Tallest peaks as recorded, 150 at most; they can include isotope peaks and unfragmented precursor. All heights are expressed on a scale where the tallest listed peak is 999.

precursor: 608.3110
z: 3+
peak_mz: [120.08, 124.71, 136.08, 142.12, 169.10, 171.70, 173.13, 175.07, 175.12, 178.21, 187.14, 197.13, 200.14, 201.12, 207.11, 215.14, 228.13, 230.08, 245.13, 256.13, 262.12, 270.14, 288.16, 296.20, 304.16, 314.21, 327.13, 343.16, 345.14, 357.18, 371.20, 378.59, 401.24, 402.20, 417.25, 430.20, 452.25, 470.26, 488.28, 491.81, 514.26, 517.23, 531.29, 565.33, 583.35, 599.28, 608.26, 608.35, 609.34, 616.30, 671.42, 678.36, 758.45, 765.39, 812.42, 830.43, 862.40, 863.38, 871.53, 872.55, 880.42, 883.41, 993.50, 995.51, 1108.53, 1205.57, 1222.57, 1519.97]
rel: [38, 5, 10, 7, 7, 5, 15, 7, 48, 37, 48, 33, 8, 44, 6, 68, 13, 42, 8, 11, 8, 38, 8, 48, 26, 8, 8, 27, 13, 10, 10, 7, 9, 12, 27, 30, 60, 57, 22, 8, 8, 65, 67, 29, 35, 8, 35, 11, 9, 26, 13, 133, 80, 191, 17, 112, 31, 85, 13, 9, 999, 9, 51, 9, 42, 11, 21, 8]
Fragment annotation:
| m/z | ion |
|---|---|
| 175.12 | y1 |
| 304.16 | y2 |
| 417.25 | y3 |
| 531.29 | y4 |
| 678.36 | y5 |
| 765.39 | y6 |
| 880.42 | y7 |
| 993.50 | y8 |
| 1108.53 | y9 |
| 1222.57 | y10 |
| 215.14 | b2 |
| 314.21 | b3 |
| 401.24 | b4 |
| 488.28 | b5 |
| 830.43 | b8 |
| 514.26 | y4-NH3 |
| 862.40 | y7-H2O |
| 863.38 | y7-NH3 |
| 197.13 | b2-H2O |
| 296.20 | b3-H2O |
| 470.26 | b5-H2O |
| 583.35 | b6-H2O |
| 812.42 | b8-H2O |
| 187.14 | a2 |
| 173.13 | int. TV-CO |
| 175.07 | int. SS |
| 200.14 | int. IN-CO |
| 201.12 | int. TV |
| 228.13 | int. IN |
| 230.08 | int. ND |
| 262.12 | int. FN |
| 270.14 | int. TVS-H2O |
| 288.16 | int. TVS |
| 343.16 | int. IND |
| 357.18 | int. NLE |
| 402.20 | int. SSIN |
| 430.20 | int. SIND |
| 120.08 | imm. F |
Likeliest peptide: ITVSSINDIN[Deamidated]SFNLER (0.99)
Theoretical neutral mass: 1821.9109 Da
Measured neutral mass: 1821.911 Da

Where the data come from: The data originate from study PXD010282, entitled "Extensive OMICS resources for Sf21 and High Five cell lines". The study's record names Spodoptera frugiperda and Trichoplusia ni. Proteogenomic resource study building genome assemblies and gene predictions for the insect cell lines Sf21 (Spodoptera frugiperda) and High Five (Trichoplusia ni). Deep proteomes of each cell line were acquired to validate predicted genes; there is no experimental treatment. The sample: strain: High Five; material: cells; extract: tryptic peptides, high pH reversed-phase prefractionated; method: MaxQuant Andromeda peak list, HCD FTMS. The protease here was trypsin. Fragments with a clear isotope pattern were recalculated as singly charged ions.